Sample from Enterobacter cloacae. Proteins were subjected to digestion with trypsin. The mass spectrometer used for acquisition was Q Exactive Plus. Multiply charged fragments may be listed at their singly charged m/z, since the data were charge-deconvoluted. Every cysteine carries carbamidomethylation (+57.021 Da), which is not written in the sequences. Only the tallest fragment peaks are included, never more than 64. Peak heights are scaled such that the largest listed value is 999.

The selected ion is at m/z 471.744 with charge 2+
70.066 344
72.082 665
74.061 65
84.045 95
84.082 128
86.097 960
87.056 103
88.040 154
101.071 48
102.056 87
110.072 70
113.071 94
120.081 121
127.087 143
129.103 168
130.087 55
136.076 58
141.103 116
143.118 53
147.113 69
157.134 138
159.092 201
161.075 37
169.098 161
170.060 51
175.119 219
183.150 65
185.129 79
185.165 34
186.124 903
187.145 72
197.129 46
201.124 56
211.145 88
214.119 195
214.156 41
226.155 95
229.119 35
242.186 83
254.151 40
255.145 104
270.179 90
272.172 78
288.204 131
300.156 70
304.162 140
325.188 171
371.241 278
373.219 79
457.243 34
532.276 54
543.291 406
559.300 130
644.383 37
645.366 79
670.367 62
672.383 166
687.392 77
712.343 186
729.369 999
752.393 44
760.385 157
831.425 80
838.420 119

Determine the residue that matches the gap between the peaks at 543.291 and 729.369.
The step is 186.078; tryptophan (W) has residue mass 186.079 and matches it.

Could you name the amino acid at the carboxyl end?
R, arginine.

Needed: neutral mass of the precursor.
Taking the proton mass 1.00728 off the m/z and then multiplying by 2 gives 941.473 Da.

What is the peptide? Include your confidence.
NVWGDVPR
Conf.: near certain, 99%

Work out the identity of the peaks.
70.066: imm P, 72.082: imm V, 87.056: a1, 88.040: imm D, 159.092: imm W, 175.119: y1, 186.124: a2, 197.129: internal VP, 214.119: b2, 255.145: y2-NH3, 272.172: y2, 371.241: y3, 543.291: y5, 712.343: y6-NH3, 729.369: y6

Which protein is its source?
Pyruvate-flavodoxin oxidoreductase (nifJ, A0A330GG65), residues 46 to 53 (other genes whose proteins hold it: 4).

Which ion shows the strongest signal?
The peak at m/z 729.369 comes from y6, that is, the last 6 residues (WGDVPR), charge 1+.

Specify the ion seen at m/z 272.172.
m/z 272.172 = y2; the last 2 residues (PR), charge 1+.